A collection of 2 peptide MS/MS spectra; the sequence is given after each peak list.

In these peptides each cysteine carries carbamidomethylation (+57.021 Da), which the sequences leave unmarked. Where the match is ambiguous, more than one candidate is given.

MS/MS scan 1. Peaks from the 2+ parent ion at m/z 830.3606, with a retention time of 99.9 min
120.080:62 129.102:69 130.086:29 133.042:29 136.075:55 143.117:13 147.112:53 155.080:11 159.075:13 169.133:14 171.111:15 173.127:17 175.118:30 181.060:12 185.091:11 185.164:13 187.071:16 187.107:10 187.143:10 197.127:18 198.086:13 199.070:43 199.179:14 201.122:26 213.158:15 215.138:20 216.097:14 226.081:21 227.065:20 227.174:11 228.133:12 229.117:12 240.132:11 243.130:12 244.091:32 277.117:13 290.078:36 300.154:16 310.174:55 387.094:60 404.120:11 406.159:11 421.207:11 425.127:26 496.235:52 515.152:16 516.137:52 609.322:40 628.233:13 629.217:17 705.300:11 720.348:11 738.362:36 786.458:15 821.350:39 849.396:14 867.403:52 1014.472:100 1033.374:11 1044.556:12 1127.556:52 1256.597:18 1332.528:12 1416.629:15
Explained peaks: {"y(1)": 147.112, "y(2)": 310.174, "y(4)": 496.235, "y(5)": 609.322, "y(6)": 738.362, "y(7)": 867.403, "y(8)": 1014.472, "y(9)": 1127.556, "y(10)": 1256.597, "y(11)": 1416.629, "b(2)": 244.091, "b(3)": 404.120, "y(1)-H2O": 129.102, "y(1)-NH3": 130.086, "y(3)-H2O": 421.207, "y(6)-H2O": 720.348, "y(7)-H2O": 849.396, "b(2)-H2O": 226.081, "b(2)-NH3": 227.065, "b(3)-NH3": 387.094, "b(4)-H2O": 515.152, "b(4)-NH3": 516.137, "b(5)-H2O": 628.233, "b(5)-NH3": 629.217, "b(11)-H2O": 1332.528, "a(2)": 216.097, "parent-H2O++": 821.350, "int(LG-CO)": 143.117, "int(GE-CO)": 159.075, "int(LG)": 171.111, "int(GE)": 187.071, "int(EL-CO)": 215.138, "int(EL)": 243.130, "int(FE)": 277.117, "int(CE)": 290.078, "int(Q(deam)LG)": 300.154, "int(FEQ(deam))": 406.159, "immonium F": 120.080, "immonium C(cam)": 133.042, "immonium Y": 136.075}
Peptide: QN(deam)CELFEQ(deam)LGEYK
Certainty: 98%
Other possibilities: none found
Backbone bonds with an ion: 10 of 12
Source protein: Albumin (ALB, P02768)
Order not shown by the fragments: Q1-N2, G10-E11

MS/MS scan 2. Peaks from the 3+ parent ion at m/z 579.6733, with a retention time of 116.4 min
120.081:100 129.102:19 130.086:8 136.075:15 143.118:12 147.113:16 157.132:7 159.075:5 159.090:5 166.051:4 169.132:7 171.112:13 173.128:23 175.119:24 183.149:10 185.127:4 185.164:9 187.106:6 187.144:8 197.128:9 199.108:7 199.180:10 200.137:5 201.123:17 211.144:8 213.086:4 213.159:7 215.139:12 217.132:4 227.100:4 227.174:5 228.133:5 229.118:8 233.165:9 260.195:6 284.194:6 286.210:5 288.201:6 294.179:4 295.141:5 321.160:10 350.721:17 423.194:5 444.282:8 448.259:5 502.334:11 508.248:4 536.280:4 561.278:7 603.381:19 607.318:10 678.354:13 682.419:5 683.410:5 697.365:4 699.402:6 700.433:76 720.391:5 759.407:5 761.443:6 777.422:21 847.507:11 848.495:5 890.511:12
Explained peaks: {"y(1)": 175.119, "y(2)": 288.201, "y(4)": 502.334, "y(5)": 603.381, "y(6)": 700.433, "y(6)++": 350.721, "y(7)": 847.507, "b(2)": 171.112, "b(4)": 423.194, "b(5)": 536.280, "b(6)": 607.318, "b(7)": 678.354, "b(8)": 777.422, "b(9)": 890.511, "y(6)-H2O": 682.419, "y(6)-NH3": 683.410, "b(8)-H2O": 759.407, "a(2)": 143.118, "int(LA-CO)": 157.132, "int(LA)": 185.127, "int(VL-CO)": 185.164, "int(TL-CO)": 187.144, "int(TL-H2O)": 197.128, "int(PT)": 199.108, "int(LI-CO)": 199.180, "int(VL)": 213.159, "int(TL)": 215.139, "int(LI)": 227.174, "int(AVL)": 284.194, "immonium F": 120.081}
Peptide: AVDHLAAVLFPTTLIR
Certainty: 99%
Other possibilities: none found
Backbone bonds with an ion: 12 of 15
Source protein: Protein LEG1 homolog (LEG1, Q6P5S2)
Order not shown by the fragments: A1-V2, D3-H4, T13-L14

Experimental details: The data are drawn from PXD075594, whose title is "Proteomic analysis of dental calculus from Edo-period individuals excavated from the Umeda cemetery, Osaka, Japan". Taxonomy: Homo sapiens. Sample conditions: material: dental calculus (archaeological). enzyme=trypsin. MS instrument: Q Exactive Plus | fragmentation: HCD.